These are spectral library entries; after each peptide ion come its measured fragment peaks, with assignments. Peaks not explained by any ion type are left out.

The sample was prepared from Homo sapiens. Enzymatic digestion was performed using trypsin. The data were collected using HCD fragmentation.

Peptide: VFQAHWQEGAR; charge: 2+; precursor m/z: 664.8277
101.072[669] "Imm-Q"
110.072[894] "Imm-H"
120.081[892] "Imm-F"
175.119[645] "y(1)"
209.104[139] "internal-AH"
219.150[552] "a(2)"
247.144[219] "b(2)"
276.135[160] "internal-FQ"
303.178[256] "y(3)"
375.204[372] "b(3)"
432.221[179] "y(4)"
442.214[523] "y(7)++"
446.240[129] "b(4)"
477.731[214] "y(8)++"
532.757[373] "y(9)-H2O++"
533.249[380] "b(9)-H2O++"
541.760[216] "y(9)++"
555.308[181] "a(5)"
560.279[384] "y(5)"
583.302[163] "b(5)"
615.297[480] "y(10)++"
746.359[999] "y(6)"
883.419[869] "y(7)"
954.456[854] "y(8)"
1065.489[102] "b(9)-H2O"
1082.516[501] "y(9)"
Confidence: secure, 99%

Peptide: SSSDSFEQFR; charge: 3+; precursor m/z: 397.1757
120.081[999] "Imm-F"
147.077[68] "a(2)"
157.061[58] "b(2)-H2O"
158.092[54] "y(1)-NH3"
175.072[105] "b(2)"
175.119[173] "y(1)"
203.066[93] "internal-SD"
207.113[16] "internal-SF-CO"
235.108[13] "internal-SF"
244.092[55] "b(3)-H2O"
249.124[74] "internal-FE-CO"
262.103[12] "b(3)"
272.088[74] "internal-SSD-H2O"
277.119[75] "internal-FE"
290.099[87] "internal-SSD"
305.160[51] "y(2)-NH3"
322.188[164] "y(2)"
359.119[38] "b(4)-H2O"
377.129[37] "b(4)"
432.236[30] "y(3)-H2O"
433.220[103] "y(3)-NH3"
446.153[67] "b(5)-H2O"
450.246[360] "y(3)"
464.163[56] "b(5)"
561.279[184] "y(4)-H2O"
579.289[292] "y(4)"
593.221[14] "b(6)-H2O"
726.359[40] "y(5)"
813.395[34] "y(6)"
Confidence: secure, 99%

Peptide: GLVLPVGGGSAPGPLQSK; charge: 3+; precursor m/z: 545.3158
127.087[61] "internal-PG-CO"
129.102[278] "y(1)-H2O"
130.087[71] "y(1)-NH3"
143.118[329] "a(2)"
147.113[118] "y(1)"
155.082[118] "internal-PG"
169.134[427] "internal-PV-CO"
171.113[378] "b(2)"
183.149[67] "internal-LP-CO"
185.165[74] "internal-LV-CO"
197.129[352] "internal-PV"
211.144[85] "internal-LP"
213.160[54] "internal-LV"
234.145[315] "y(2)"
254.150[68] "internal-PVG"
270.181[757] "b(3)"
286.674[64] "y(5)++"
311.171[62] "internal-PVGG"
355.270[63] "a(4)"
362.204[72] "y(3)"
363.711[885] "y(7)++"
368.192[57] "internal-PVGGG"
383.266[95] "b(4)"
455.227[65] "internal-PVGGGS"
493.278[71] "internal-PGPLQ"
572.341[215] "y(5)"
626.339[252] "y(14)++"
629.362[294] "y(6)"
682.884[76] "y(15)++"
726.415[999] "y(7)"
797.454[63] "y(8)"
1055.547[229] "y(12)"
Confidence: secure, 99%